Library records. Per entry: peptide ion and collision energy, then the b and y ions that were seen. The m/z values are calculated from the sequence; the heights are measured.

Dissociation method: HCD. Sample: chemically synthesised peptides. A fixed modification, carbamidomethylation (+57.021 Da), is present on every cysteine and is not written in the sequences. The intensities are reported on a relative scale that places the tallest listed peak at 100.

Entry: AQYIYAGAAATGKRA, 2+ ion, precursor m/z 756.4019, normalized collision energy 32
(200.103 | 70) b2
(363.166 | 74) b3
(431.272 | 4) y4
(476.250 | 12) b4
(518.780 | 10) y11 2+
(532.320 | 7) y5
(575.322 | 5) y12 2+
(603.357 | 9) y6
(639.314 | 2) b5
(656.854 | 10) y13 2+
(674.394 | 17) y7
(711.878 | 2) b14 2+
(745.432 | 9) y8
(802.453 | 61) y9
(873.490 | 58) y10
(1036.553 | 100) y11
(1149.637 | 28) y12
(1312.701 | 22) y13

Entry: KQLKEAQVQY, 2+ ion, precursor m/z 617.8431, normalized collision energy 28
(182.081 | 11) y1
(257.161 | 7) b2
(310.140 | 50) y2
(370.245 | 21) b3
(409.208 | 12) y3
(413.743 | 8) b7 2+
(463.277 | 26) b8 2+
(498.340 | 11) b4
(527.306 | 93) b9 2+
(537.267 | 4) y4
(553.796 | 2) y9 2+
(608.304 | 9) y5
(627.382 | 8) b5
(698.420 | 12) b6
(737.346 | 1) y6
(826.478 | 35) b7
(865.441 | 10) y7
(925.547 | 100) b8
(978.525 | 20) y8
(1053.605 | 8) b9
(1106.584 | 17) y9

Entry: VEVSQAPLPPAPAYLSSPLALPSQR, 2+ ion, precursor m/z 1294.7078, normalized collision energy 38
(175.119 | 17) y1
(229.118 | 64) b2
(303.178 | 5) y2
(328.187 | 19) b3
(390.210 | 2) y3
(415.219 | 7) b4
(487.262 | 100) y4
(543.277 | 4) b5
(600.346 | 28) y5
(614.314 | 16) b6
(671.383 | 15) y6
(711.367 | 10) b7
(750.414 | 4) y14 2+
(881.520 | 40) y8
(882.986 | 63) y17 2+
(968.552 | 19) y9
(1055.584 | 33) y10
(1168.668 | 17) y11
(1331.732 | 10) y12
(1402.769 | 6) y13
(1499.822 | 54) y14
(1570.859 | 12) y15
(1667.911 | 22) y16
(1764.964 | 70) y17
(1975.101 | 14) y19

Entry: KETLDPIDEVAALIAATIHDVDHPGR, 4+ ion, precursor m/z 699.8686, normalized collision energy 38
(175.119 | 12) y1
(232.140 | 4) y2
(329.193 | 38) y3
(466.252 | 100) y4
(466.720 | 39) y8 2+
(472.277 | 10) b4
(521.259 | 14) b9 2+
(523.262 | 15) y9 2+
(570.793 | 7) b10 2+
(573.786 | 16) y10 2+
(581.279 | 15) y5
(587.304 | 6) b5
(606.311 | 12) b11 2+
(609.305 | 31) y11 2+
(641.830 | 9) b12 2+
(644.823 | 72) y12 2+
(680.347 | 25) y6
(701.365 | 48) y13 2+
(757.907 | 23) y14 2+
(793.426 | 21) y15 2+
(795.374 | 41) y7
(828.944 | 24) y16 2+
(878.479 | 4) y17 2+
(912.467 | 13) b8
(932.433 | 60) y8
(1041.510 | 45) b9
(1045.517 | 17) y9
(1140.578 | 10) b10
(1146.565 | 20) y10
(1211.615 | 5) b11
(1217.602 | 11) y11
(1282.652 | 8) b12
(1288.639 | 14) y12
(1395.737 | 6) b13
(1401.723 | 5) y13

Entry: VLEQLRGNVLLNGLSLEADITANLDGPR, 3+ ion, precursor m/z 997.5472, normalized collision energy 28
(175.119 | 8) y1
(213.160 | 13) b2
(272.172 | 5) y2
(329.193 | 100) y3
(342.202 | 4) b3
(444.220 | 14) y4
(455.759 | 8) b8 2+
(470.261 | 4) b4
(505.293 | 19) b9 2+
(557.304 | 10) y5
(561.835 | 10) b10 2+
(618.377 | 6) b11 2+
(671.347 | 20) y6
(703.909 | 5) b13 2+
(739.446 | 10) b6
(742.384 | 36) y7
(843.432 | 71) y8
(910.510 | 21) b8
(956.516 | 32) y9
(1009.579 | 43) b9
(1071.543 | 48) y10
(1122.663 | 44) b10
(1142.580 | 46) y11
(1235.747 | 46) b11
(1271.623 | 36) y12
(1384.707 | 14) y13
(1408.761 | 13) b27 2+
(1471.739 | 18) y14
(1641.844 | 3) y16